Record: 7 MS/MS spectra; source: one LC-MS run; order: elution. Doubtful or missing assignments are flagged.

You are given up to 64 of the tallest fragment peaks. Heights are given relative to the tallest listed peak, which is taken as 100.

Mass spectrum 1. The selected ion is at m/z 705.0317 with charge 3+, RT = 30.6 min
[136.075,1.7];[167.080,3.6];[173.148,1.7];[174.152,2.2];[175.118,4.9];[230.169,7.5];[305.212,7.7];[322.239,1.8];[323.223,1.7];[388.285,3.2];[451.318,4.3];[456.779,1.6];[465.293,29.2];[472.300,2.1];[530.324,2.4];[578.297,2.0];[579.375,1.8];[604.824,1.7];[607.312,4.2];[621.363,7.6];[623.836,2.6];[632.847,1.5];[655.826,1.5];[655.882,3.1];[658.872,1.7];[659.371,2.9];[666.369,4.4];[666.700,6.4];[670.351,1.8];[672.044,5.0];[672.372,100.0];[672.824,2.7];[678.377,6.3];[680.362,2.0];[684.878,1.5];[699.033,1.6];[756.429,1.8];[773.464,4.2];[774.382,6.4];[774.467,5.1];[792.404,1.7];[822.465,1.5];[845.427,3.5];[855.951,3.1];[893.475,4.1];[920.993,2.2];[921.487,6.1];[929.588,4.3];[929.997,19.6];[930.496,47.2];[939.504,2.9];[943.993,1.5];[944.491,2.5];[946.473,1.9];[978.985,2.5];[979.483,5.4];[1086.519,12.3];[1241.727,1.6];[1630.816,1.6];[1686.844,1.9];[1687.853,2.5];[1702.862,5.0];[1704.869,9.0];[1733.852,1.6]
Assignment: [TMTpro]-PQEDATAS[Phospho]PPRQK[TMTpro]
Assignment confidence: confident, 98%
Assignments: 451.318 [y1 +K[TMTpro]]; 579.375 [y2 +Q]; 929.588 [y5 +PPR]; 465.293 [y5²⁺]; 670.351 [y9²⁺]; 530.324 [b2 +[TMTpro]-PQ]; 659.371 [b3 +E]; 774.382 [b4 +D]; 845.427 [b5 +A]; 946.473 [b6 +T]; 456.779 [y5-NH3²⁺]; 1241.727 [y9-H3PO4]; 621.363 [y9-H3PO4²⁺]; 672.372 [p-H3PO4³⁺]; 699.033 [p-H2O³⁺]; 305.212 [whole tag]

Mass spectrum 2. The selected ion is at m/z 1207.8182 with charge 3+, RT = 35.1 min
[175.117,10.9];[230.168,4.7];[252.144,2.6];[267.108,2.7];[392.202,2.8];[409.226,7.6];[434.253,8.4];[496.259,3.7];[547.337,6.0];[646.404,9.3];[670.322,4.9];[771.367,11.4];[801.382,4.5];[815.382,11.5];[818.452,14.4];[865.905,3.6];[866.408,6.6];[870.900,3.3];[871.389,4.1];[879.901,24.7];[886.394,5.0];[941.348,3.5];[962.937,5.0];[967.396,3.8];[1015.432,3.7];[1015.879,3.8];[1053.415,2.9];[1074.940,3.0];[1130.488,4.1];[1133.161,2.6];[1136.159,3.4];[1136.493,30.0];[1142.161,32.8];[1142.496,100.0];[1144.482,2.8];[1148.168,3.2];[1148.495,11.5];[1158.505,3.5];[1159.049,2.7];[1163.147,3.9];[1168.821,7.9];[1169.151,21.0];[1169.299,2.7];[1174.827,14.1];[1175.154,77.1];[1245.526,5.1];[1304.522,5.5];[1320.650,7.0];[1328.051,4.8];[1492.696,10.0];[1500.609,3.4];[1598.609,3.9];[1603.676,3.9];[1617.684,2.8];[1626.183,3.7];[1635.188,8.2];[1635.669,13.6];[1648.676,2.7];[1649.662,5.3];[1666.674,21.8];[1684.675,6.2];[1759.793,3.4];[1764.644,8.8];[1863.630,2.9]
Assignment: [TMTpro]-ELVGDTGSQEGDHEPS[Phospho]GS[Phospho]ETEEDTSSSPHR with an M+1 precursor
Assignment confidence: confident, 98%
Assignments: 175.117 [y1 +R]; 409.226 [y3 +PH]; 496.259 [y4 +S]; 670.322 [y6 +SS]; 771.367 [y7 +T]; 886.394 [y8 +D]; 1015.432 [y9 +E]; 1144.482 [y10 +E]; 1245.526 [y11 +T]; 434.253 [b1 +[TMTpro]-E]; 547.337 [b2 +L]; 646.404 [b3 +V]; 818.452 [b5 +GD]; 1320.650 [b10]; 1492.696 [b12 +GD]; 815.382 [b13²⁺ +H]; 879.901 [b14²⁺ +E]; 392.202 [y3-NH3]; 1500.609 [y14-H3PO4]; 1764.644 [y16-H3PO4]; 1015.879 [y18-H3PO4²⁺]; 870.900 [b14-H2O²⁺]; 871.389 [b14-NH3²⁺]; 962.937 [b16-H3PO4²⁺]; 1074.940 [b18-H3PO4²⁺]; 1174.827 [p-H3PO4³⁺]; 1175.154 [p-H3PO4³⁺ 13C]

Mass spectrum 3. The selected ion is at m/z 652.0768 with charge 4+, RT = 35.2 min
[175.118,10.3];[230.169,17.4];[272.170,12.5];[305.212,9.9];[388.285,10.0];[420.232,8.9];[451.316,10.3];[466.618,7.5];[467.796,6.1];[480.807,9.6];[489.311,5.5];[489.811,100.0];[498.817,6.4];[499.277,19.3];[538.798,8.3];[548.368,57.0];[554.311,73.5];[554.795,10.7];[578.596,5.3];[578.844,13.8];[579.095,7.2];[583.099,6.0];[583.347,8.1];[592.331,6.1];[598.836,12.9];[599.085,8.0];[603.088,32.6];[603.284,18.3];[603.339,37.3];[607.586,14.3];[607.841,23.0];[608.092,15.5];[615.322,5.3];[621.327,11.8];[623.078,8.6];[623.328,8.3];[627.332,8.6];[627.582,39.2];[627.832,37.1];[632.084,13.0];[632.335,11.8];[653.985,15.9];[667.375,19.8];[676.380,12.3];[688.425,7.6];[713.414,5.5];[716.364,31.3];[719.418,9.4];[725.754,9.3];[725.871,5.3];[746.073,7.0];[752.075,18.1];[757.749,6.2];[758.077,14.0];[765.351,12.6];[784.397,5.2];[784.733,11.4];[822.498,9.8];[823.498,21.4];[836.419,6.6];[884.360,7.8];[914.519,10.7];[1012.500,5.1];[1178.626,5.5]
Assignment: [TMTpro]-K[TMTpro]GTT[Phospho]PPRS[Phospho]PEAS[Phospho]PK[TMTpro]
Assignment confidence: leaning, 65%
Assignments: 451.316 [y1 +K[TMTpro]]; 548.368 [y2 +P]; 1012.500 [y6]; 765.351 [y10²⁺]; 538.798 [b4²⁺]; 688.425 [y4-H3PO4]; 914.519 [y6-H3PO4]; 716.364 [y10-H3PO4²⁺]; 489.811 [b4-H3PO4²⁺]; 627.332 [b6-NH3²⁺]; 627.582 [p-H3PO4⁴⁺]; 305.212 [whole tag]; 627.832 [p-H3PO4⁴⁺ 13C]

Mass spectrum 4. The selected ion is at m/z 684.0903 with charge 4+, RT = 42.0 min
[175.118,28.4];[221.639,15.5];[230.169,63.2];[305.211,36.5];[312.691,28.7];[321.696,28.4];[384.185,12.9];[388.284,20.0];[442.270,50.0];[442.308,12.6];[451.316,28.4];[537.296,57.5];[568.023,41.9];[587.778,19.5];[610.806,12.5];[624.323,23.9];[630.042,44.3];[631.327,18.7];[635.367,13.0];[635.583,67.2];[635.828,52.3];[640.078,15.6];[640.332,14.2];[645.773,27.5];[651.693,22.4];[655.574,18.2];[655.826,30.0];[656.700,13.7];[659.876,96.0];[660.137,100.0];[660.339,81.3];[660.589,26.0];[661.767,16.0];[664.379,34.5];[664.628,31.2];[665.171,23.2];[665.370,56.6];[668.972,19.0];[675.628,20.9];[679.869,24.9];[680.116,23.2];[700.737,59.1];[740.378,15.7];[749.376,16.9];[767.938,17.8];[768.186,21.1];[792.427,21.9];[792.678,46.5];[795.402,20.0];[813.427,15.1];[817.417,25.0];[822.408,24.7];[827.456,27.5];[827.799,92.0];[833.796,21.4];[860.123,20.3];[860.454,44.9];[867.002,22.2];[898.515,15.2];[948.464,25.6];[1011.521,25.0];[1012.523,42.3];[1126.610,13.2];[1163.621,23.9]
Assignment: no peptide assigned

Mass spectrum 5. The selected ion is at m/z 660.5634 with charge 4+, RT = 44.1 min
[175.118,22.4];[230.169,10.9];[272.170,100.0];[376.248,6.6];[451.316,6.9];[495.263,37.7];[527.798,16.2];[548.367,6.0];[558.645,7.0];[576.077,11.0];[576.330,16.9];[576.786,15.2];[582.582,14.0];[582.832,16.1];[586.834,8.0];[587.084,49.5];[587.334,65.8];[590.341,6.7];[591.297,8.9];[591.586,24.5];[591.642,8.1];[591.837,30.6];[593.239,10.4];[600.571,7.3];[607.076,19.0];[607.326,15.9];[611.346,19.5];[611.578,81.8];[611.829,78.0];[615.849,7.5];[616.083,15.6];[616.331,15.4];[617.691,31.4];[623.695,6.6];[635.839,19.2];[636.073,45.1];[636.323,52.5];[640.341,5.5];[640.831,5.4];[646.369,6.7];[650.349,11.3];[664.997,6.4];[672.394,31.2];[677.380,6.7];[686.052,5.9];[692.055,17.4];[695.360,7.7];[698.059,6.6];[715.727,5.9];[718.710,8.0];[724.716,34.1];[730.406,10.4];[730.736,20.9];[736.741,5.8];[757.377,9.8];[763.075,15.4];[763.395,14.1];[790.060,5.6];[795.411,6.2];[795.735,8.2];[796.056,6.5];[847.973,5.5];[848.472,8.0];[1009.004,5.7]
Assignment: [TMTpro]-AGLGS[Phospho]PERPPK[TMTpro]TS[Phospho]PGS[Phospho]PR
Assignment confidence: leaning, 80%
Other possibilities: [TMTpro]-AGLGS[Phospho]PERPPK[TMTpro]T[Phospho]SPGS[Phospho]PR, doubtful, 5%
The peaks do not settle the modification site.
Assignments (first sequence): 175.118 [y1 +R]; 272.170 [y2 +P]; 593.239 [y5 +PGS[Phospho]]; 376.248 [b1 +[TMTpro]-A]; 576.786 [b8²⁺]; 495.263 [y5-H3PO4]; 695.360 [y10-H3PO4²⁺]; 672.394 [b5-H3PO4]; 527.798 [b8-H3PO4²⁺]; 576.330 [b9-H3PO4²⁺]; 636.073 [p-H3PO4⁴⁺]; 636.323 [p-H3PO4⁴⁺ 13C]

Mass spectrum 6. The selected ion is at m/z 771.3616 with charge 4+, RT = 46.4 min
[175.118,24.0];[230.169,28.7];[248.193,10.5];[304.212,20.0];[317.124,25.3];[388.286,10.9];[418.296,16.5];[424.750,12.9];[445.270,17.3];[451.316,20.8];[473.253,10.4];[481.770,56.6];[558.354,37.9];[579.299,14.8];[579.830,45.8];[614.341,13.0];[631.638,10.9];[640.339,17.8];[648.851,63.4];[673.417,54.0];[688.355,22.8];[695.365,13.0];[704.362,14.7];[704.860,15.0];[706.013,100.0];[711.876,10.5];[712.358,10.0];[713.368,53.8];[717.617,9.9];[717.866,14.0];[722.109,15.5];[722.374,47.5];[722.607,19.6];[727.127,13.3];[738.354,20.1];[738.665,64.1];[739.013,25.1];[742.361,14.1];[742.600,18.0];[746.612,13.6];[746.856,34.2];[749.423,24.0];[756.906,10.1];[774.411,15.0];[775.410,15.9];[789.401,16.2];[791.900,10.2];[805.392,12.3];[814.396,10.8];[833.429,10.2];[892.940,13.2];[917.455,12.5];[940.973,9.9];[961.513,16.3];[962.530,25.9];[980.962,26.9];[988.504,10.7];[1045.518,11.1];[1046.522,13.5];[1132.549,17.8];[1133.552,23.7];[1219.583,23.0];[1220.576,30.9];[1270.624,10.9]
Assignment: [TMTpro]-S[Phospho]APAS[Phospho]PNHAGVLSAHSSGAQTPESLSR with an M+2 precursor
Assignment confidence: tentative, 60%
Other possibilities: [TMTpro]-SAPAS[Phospho]PNHAGVLS[Phospho]AHSSGAQTPESLSR with an M+2 precursor, doubtful, 20%; [TMTpro]-S[Phospho]APAS[Phospho]PN[Deamidated]HAGVLSAHSSGAQTPESLSR with an M+1 precursor, doubtful, 5%
Assignments (first sequence): 175.118 [y1 +R]; 688.355 [y6]; 789.401 [y7 +T]; 917.455 [y8 +Q]; 988.504 [y9 +A]; 1045.518 [y10 +G]; 1132.549 [y11 +S]; 1219.583 [y12 +S]; 814.396 [y16²⁺]; 805.392 [y16-H2O²⁺]; 445.270 [b2-H3PO4]; 1046.522 [y10 13C]; 1133.552 [y11 13C]; 1220.576 [y12 13C]

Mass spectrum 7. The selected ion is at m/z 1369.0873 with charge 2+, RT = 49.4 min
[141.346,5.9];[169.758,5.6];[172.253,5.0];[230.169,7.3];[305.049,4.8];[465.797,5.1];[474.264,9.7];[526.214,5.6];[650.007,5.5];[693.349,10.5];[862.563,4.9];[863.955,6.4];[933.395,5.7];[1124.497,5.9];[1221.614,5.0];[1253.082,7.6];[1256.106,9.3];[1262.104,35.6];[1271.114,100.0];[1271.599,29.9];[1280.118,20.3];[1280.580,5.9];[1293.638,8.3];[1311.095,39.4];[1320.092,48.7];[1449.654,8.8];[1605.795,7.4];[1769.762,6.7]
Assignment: [TMTpro]-SWDSSS[Phospho]PVDRPEPEAAS[Phospho]PTTR with an M+1 precursor
Assignment confidence: doubtful, 25%
Other possibilities: [TMTpro]-SWDS[Phospho]SSPVDRPEPEAAS[Phospho]PTTR with an M+1 precursor, doubtful, 10%; [TMTpro]-SWDSS[Phospho]SPVDRPEPEAAS[Phospho]PTTR with an M+1 precursor, doubtful, 5%; [TMTpro]-SWDS[Phospho]SS[Phospho]PVDRPEPEAASPTTR with an M+1 precursor, doubtful, 5%
The peaks do not settle the modification site.
Assignments (first sequence): 474.264 [y4]; 693.349 [b3 +[TMTpro]-SWD]; 1293.638 [y12-H3PO4]

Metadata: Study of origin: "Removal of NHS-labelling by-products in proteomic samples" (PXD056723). The study covers Homo sapiens and Bos taurus. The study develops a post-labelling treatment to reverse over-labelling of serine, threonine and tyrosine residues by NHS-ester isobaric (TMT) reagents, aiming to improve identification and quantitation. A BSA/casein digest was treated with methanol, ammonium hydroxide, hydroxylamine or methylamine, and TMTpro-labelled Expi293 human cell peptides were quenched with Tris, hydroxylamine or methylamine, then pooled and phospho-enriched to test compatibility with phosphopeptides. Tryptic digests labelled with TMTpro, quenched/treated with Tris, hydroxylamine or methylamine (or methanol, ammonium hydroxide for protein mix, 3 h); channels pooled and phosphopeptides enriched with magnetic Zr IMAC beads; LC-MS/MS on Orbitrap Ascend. Cleaved with trypsin. Acquired on Orbitrap Ascend with HCD.